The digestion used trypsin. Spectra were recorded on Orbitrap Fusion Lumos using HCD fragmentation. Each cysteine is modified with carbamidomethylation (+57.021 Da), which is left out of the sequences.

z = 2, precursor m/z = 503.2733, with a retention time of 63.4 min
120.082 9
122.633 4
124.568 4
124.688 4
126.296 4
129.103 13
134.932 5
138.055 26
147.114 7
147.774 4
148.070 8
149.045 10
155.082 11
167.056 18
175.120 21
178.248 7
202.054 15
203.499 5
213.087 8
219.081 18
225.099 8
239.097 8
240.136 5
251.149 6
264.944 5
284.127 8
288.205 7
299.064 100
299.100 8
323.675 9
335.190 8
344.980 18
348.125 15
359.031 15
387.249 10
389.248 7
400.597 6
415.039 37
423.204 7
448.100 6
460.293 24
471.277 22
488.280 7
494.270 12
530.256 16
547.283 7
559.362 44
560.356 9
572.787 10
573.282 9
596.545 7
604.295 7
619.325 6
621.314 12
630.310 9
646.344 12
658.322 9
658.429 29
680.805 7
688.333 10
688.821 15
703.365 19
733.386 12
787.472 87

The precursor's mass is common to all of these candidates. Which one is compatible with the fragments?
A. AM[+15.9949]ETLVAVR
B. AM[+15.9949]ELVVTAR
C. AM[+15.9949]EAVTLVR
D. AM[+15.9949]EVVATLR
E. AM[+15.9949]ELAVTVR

D

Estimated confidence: confident
Marked peaks:
| m/z | ion |
|---|---|
| 155.082 | b2-CH4SO |
| 175.120 | y1 |
| 219.081 | b2 |
| 284.127 | b3-CH4SO |
| 288.205 | y2 |
| 348.125 | b3 |
| 460.293 | y4 |
| 471.277 | parent-CH4SO++ |
| 494.270 | parent-H2O++ |
| 559.362 | y5 |
| 658.429 | y6 |
| 787.472 | y7 |